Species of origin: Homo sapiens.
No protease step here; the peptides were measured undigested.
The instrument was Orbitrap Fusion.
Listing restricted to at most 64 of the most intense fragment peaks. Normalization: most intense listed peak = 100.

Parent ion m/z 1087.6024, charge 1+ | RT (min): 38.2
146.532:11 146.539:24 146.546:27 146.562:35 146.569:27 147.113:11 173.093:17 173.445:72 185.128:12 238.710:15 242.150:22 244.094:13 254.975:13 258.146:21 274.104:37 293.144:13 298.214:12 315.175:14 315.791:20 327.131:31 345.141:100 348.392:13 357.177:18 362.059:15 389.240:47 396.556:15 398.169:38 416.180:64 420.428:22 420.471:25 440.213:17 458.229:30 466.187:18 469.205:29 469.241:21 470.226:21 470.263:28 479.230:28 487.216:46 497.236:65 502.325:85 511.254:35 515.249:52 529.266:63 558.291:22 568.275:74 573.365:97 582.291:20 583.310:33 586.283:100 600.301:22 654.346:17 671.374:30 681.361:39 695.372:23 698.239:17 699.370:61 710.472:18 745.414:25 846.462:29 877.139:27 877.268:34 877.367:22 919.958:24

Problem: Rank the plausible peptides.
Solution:
  AVATGDALLEK, 0.99

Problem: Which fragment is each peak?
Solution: 147.113 -> y1 | 242.150 -> b3 | 244.094 -> internal GDA | 258.146 -> y2-H2O | 274.104 -> internal TGD | 298.214 -> internal ALL | 345.141 -> internal ATGD | 357.177 -> internal GDAL | 389.240 -> y3 | 497.236 -> b6-H2O | 502.325 -> y4 | 515.249 -> b6 | 558.291 -> a7 | 568.275 -> b7-H2O | 573.365 -> y5 | 586.283 -> b7 | 671.374 -> a8 | 681.361 -> b8-H2O | 699.370 -> b8 | 745.414 -> y7 | 846.462 -> y8